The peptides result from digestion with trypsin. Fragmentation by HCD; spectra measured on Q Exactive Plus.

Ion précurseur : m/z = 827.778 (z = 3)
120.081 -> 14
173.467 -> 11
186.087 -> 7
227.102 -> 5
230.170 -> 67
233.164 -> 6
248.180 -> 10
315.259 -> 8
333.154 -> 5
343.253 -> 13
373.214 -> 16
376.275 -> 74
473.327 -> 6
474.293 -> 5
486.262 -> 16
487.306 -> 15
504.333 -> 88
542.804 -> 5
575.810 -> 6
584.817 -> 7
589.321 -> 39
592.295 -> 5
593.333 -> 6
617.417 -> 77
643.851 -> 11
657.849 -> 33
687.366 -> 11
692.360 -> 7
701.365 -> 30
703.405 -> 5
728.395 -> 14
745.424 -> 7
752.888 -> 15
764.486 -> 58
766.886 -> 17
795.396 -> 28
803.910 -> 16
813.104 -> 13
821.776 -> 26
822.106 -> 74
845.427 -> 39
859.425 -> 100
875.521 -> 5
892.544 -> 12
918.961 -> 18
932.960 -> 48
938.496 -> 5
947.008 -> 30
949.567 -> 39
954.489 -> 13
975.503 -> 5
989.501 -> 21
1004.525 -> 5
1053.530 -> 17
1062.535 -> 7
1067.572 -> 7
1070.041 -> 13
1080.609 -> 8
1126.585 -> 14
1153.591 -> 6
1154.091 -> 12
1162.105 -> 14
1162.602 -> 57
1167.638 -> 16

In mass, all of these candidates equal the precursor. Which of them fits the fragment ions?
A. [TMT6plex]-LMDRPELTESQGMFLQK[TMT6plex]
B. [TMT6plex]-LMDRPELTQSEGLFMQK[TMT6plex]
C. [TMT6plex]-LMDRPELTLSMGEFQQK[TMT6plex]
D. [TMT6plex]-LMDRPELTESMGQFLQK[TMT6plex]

D

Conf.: 99%
Peak labels: {"imm F": 120.081, "internal-GQ": 186.087, "internal-PE": 227.102, "tag ion": 230.170, "a1": 315.259, "internal-GQF": 333.154, "b1": 343.253, "b4²⁺": 373.214, "y1": 376.275, "b2": 474.293, "b6²⁺": 486.262, "y2-NH3": 487.306, "y2": 504.333, "b7²⁺": 542.804, "y8-NH3²⁺": 575.810, "b8-NH3²⁺": 584.817, "b3": 589.321, "b8²⁺": 593.333, "y3": 617.417, "b9²⁺": 657.849, "b10-H2O²⁺": 692.360, "b10²⁺": 701.365, "b4-NH3": 728.395, "b4": 745.424, "y4": 764.486, "b11²⁺": 766.886, "b12²⁺": 795.396, "p-H2O³⁺": 821.776, "p-NH3³⁺": 822.106, "b13²⁺": 859.425, "y5-NH3": 875.521, "y5": 892.544, "b14²⁺": 932.960, "y14-NH3²⁺": 938.496, "y14²⁺": 947.008, "y6": 949.567, "b6-NH3": 954.489, "b15²⁺": 989.501, "y15²⁺": 1004.525, "b16²⁺": 1053.530, "b7-NH3": 1067.572, "y16²⁺": 1070.041, "y7": 1080.609, "y8": 1167.638}